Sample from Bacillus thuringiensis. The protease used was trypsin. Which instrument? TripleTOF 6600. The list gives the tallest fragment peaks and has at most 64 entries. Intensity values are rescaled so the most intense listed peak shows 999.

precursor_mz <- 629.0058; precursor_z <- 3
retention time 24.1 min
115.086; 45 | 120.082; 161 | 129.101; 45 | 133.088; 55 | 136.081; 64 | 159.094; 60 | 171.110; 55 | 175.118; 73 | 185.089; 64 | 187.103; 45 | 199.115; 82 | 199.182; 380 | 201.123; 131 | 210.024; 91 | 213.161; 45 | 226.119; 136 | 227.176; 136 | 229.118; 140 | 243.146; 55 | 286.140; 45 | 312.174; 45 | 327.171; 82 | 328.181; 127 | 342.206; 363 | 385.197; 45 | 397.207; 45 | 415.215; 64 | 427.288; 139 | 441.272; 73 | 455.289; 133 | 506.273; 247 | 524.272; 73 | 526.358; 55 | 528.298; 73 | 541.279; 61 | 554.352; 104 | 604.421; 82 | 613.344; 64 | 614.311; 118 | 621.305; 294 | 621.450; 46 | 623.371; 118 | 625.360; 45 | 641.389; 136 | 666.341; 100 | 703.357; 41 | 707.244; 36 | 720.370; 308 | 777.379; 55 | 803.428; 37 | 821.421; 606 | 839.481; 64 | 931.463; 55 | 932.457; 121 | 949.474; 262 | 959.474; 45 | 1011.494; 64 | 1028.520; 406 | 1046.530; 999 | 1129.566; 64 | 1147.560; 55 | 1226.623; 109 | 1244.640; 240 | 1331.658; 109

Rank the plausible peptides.
LIDIVSPTPQTVDSLMR [99%]

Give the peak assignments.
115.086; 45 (?) | 120.082; 161 (?) | 129.101; 45 (?) | 133.088; 55 (?) | 136.081; 64 (?) | 159.094; 60 (?) | 171.110; 55 (?) | 175.118; 73 (y_1) | 185.089; 64 (?) | 187.103; 45 (?) | 199.115; 82 (?) | 199.182; 380 (a_2) | 201.123; 131 (int TV) | 210.024; 91 (?) | 213.161; 45 (int IV) | 226.119; 136 (int PQ) | 227.176; 136 (b_2) | 229.118; 140 (int ID) | 243.146; 55 (?) | 286.140; 45 (int SPT) | 312.174; 45 (?) | 327.171; 82 (?) | 328.181; 127 (?) | 342.206; 363 (b_3) | 385.197; 45 (?) | 397.207; 45 (?) | 415.215; 64 (?) | 427.288; 139 (?) | 441.272; 73 (int IDIV) | 455.289; 133 (b_4) | 506.273; 247 (y_4) | 524.272; 73 (?) | 526.358; 55 (a_5) | 528.298; 73 (?) | 541.279; 61 (?) | 554.352; 104 (b_5) | 604.421; 82 (?) | 613.344; 64 (?) | 614.311; 118 (y_11-NH3++) | 621.305; 294 (y_5) | 621.450; 46 (?) | 623.371; 118 (b_6-H2O) | 625.360; 45 (?) | 641.389; 136 (b_6) | 666.341; 100 (y_12++) | 703.357; 41 (y_6-NH3) | 707.244; 36 (?) | 720.370; 308 (y_6) | 777.379; 55 (?) | 803.428; 37 (?) | 821.421; 606 (y_7) | 839.481; 64 (b_8) | 931.463; 55 (y_8-H2O) | 932.457; 121 (y_8-NH3) | 949.474; 262 (y_8) | 959.474; 45 (?) | 1011.494; 64 (?) | 1028.520; 406 (y_9-H2O) | 1046.530; 999 (y_9) | 1129.566; 64 (y_10-H2O) | 1147.560; 55 (y_10) | 1226.623; 109 (y_11-H2O) | 1244.640; 240 (y_11) | 1331.658; 109 (y_12)